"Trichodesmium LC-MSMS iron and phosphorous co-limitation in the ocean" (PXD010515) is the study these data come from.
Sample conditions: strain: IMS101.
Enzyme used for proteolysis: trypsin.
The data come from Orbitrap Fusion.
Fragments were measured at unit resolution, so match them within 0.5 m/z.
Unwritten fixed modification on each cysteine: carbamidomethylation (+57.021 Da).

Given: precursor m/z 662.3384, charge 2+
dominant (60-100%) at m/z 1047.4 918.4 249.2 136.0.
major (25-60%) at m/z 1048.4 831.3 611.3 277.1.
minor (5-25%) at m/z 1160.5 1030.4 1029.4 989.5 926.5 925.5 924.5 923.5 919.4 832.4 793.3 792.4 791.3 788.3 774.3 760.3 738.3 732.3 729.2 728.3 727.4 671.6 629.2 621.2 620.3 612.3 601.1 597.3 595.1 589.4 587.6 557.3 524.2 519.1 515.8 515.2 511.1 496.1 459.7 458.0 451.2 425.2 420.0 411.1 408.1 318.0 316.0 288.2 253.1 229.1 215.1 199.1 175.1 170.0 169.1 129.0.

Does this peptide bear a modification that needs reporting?
Nope.

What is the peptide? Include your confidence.
YLESGYSVHLR - 99%

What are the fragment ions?
175.1 y1
249.2 a2
277.1 b2
288.2 y2
408.1 y3-NH3
425.2 y3
459.7 y8(2+)
524.2 y4 or y9(2+)
611.3 y5
612.3 y5 M+1
774.3 y6
831.3 y7
832.4 y7 M+1
918.4 y8
919.4 y8 M+1
1029.4 y9-H2O
1030.4 y9-NH3
1047.4 y9
1048.4 y9 M+1
1160.5 y10